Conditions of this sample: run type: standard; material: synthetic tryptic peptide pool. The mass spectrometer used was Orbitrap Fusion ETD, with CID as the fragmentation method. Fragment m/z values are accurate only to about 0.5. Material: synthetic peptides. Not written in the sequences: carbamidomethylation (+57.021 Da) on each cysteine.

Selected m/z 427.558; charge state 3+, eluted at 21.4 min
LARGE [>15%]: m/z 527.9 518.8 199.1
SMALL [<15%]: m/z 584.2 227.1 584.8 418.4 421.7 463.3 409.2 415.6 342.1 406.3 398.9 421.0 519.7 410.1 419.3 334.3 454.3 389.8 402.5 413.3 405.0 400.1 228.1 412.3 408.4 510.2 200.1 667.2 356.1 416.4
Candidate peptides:
- LLEEENHQLR [99%]
Monoisotopic mass: 1279.6521 Da; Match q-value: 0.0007; Order not shown by the fragments: E5-R10
Fragment ions: {"y6^2": 398.9, "y7^2": 463.3, "y8^2": 527.9, "y9^2": 584.2, "b2": 227.1, "y8-H2O^2": 518.8, "a2": 199.1, "precursor-H2O^3": 421.7}